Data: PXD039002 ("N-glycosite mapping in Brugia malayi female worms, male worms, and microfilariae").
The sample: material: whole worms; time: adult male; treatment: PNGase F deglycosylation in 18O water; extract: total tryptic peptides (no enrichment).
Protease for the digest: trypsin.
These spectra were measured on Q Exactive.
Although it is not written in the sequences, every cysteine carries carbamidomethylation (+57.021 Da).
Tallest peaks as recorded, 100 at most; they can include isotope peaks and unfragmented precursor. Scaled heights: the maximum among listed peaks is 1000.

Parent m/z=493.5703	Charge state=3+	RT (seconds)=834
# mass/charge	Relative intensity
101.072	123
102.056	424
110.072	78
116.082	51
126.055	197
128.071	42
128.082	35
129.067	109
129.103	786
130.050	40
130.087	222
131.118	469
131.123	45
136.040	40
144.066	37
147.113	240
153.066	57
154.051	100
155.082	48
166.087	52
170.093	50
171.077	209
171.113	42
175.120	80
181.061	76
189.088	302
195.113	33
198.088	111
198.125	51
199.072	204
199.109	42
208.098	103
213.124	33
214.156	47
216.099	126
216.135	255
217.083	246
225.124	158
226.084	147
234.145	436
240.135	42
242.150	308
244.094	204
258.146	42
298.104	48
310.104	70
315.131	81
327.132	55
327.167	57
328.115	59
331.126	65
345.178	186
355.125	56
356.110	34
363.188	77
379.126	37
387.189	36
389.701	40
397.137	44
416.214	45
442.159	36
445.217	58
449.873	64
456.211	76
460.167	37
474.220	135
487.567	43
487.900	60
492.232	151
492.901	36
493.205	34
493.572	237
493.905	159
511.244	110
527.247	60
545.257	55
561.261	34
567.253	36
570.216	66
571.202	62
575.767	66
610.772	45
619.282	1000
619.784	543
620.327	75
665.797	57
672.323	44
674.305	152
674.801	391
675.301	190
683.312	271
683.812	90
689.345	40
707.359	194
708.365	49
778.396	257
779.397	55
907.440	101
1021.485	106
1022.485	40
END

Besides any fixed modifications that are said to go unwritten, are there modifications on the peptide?
No reportable modification.

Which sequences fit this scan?
IQSENEASKEESK
ID confidence: 99%

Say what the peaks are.
y11^2: 619.282
y1-H2O: 129.103
y11^2+i: 619.784
y2: 234.145
imm. E: 102.056
y12-NH3^2: 674.801
b2: 242.150
internal-SE-CO: 189.088
y12^2: 683.312
y7: 778.396
y2-H2O: 216.135
internal-SE: 217.083
y1: 147.113
precursor^3: 493.572
y1-NH3: 130.087
internal-EN: 244.094
internal-SE-H2O: 199.072
y6: 707.359
y12-NH3^2+i: 675.301
y3-H2O: 345.178
precursor^3+i: 493.905
b2-NH3: 225.124
y12-H2O^2: 674.305
internal-EN-H2O: 226.084
y4-H2O: 474.220
internal-QS: 216.099
imm. Q: 101.072
internal-QS-H2O: 198.088
y9^2: 511.244
y9: 1021.485
y8: 907.440
y12^2+i: 683.812
internal-NEA: 315.131
y3: 363.188
y5: 620.327
y10^2: 575.767
internal-SEN: 331.126
precursor-NH3^3: 487.900
y8-H2O^2: 445.217
y7+i: 779.397
y6+i: 708.365
a2: 214.156
internal-EASK: 416.214
y11-NH3^2: 610.772
precursor-H2O^3: 487.567
internal-KE-H2O: 240.135
internal-KE: 258.146
y9+i: 1022.485
y7^2: 389.701
y6-H2O: 689.345
internal-SENE: 460.167
y10-NH3^2: 567.253
internal-KEE: 387.189

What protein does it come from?
Kinesin-like protein (Bma-unc-116, A0A0H5S9P3), residues 501 to 513.

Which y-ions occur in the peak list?
y1, y2, y3, y5, y6, y7, y8, y9, y10, y11 and y12.